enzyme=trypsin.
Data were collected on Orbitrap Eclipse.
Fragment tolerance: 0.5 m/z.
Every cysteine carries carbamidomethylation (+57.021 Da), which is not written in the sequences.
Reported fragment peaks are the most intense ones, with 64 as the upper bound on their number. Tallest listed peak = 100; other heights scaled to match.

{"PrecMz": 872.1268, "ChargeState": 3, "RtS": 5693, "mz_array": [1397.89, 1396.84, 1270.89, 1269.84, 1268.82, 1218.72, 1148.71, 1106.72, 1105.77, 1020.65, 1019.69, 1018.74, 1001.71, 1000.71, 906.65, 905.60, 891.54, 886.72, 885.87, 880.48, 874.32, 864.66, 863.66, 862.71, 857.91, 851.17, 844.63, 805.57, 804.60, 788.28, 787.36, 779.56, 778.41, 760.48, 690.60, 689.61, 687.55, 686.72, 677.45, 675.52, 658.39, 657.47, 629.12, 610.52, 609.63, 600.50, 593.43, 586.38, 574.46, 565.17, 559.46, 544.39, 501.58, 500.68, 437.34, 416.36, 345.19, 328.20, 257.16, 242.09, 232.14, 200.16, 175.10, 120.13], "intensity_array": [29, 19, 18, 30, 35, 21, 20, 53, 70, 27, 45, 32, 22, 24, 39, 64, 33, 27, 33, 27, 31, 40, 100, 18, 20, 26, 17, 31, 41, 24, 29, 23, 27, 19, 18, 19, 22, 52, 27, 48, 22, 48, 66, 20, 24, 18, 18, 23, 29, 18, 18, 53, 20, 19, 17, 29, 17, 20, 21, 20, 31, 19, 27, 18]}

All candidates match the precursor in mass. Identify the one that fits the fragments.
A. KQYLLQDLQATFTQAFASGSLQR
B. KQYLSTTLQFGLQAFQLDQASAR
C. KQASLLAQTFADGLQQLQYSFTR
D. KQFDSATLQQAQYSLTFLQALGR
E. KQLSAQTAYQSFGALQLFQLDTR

Choose D, KQFDSATLQQAQYSLTFLQALGR. Matched ions (b and y): 5 for A, 7 for B, 6 for C, 21 for D and 6 for E.

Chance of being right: 99%
What each peak is: 120.13 = Imm-F; 175.10 = y1; 232.14 = y2; 257.16 = b2; 328.20 = y3-NH3; 345.19 = y3; 416.36 = y4; 544.39 = y5; 574.46 = b10++; 657.47 = y6; 658.39 = y6 M+1; 677.45 = b6; 760.48 = b7-H2O; 778.41 = b7; 804.60 = y7; 862.71 = y15++; 891.54 = b8; 905.60 = y8; 906.65 = y8 M+1; 1000.71 = y9-H2O; 1018.74 = y9; 1019.69 = b9; 1020.65 = b9 M+1; 1105.77 = y10; 1106.72 = y10 M+1; 1218.72 = b11; 1268.82 = y11; 1269.84 = y11 M+1; 1396.84 = y12